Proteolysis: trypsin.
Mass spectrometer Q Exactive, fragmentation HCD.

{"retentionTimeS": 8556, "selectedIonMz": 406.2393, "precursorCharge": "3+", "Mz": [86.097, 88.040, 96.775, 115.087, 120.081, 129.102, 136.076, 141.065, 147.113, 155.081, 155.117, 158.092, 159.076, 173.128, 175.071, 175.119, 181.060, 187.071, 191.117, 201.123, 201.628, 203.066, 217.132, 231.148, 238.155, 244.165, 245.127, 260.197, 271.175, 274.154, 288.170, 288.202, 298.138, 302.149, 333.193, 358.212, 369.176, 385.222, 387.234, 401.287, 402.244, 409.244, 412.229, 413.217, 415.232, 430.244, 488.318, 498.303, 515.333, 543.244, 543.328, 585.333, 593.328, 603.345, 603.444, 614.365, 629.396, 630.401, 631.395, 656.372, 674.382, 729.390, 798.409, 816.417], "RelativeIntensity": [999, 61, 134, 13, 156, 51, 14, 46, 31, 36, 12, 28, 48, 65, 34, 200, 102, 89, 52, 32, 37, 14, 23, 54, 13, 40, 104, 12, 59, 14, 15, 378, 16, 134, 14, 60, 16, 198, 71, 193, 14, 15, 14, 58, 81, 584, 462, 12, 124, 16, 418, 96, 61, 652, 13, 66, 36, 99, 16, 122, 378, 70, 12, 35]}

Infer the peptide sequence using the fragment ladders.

With m/z 406.2393 and charge 3+, the precursor has a neutral mass of 1215.696 Da.

The y ladder begins at 19.018 (water plus a proton) and is read from the C-terminus:
y1 175.119: +156.101 = R
y2 288.202: +113.083 = L/I
y3 401.287: +113.085 = L/I
y4 488.318: +87.031 = S
y5 603.345: +115.027 = D
y6 674.382: +71.037 = A
The whole peptide (MH+) lies 542.32 above the last y ion, matching residues left unassigned

b series from the N-terminal end, starting value H+ (1.007):
b? 430.244: +429.237 = residues left unassigned
b? 543.328: +113.084 = L/I
b? 614.365: +71.037 = A
b? 729.390: +115.025 = D
b? 816.417: +87.027 = S
Beyond the last b ion, up to the whole peptide (MH+, less water): 382.28 = residues left unassigned

From these steps alone: [429.237 Da]LADSLLR. Read L as L or I.

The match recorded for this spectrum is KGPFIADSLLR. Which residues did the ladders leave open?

- KGPF: calculated 429.238, observed 429.237
Total: 1215.698 Da calculated, 1215.696 Da from the precursor.

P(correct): 99%
Ion assignments:
175.12  y1
288.20  y2
401.29  y3
488.32  y4
603.35  y5
674.38  y6
430.24  b4
543.33  b5
614.37  b6
729.39  b7
816.42  b8
158.09  y1-NH3
271.18  y2-NH3
585.33  y5-H2O
656.37  y6-H2O
412.23  b4-H2O
413.22  b4-NH3
798.41  b8-H2O
515.33  a5
155.08  internal GP
159.08  internal AD-CO
173.13  internal SL-CO
175.07  internal DS-CO
187.07  internal AD
201.12  internal SL
203.07  internal DS
217.13  internal PF-CO
245.13  internal PF
302.15  internal GPF
358.21  internal PFI
415.23  internal GPFI
86.10  Imm-L/I
88.04  Imm-D
120.08  Imm-F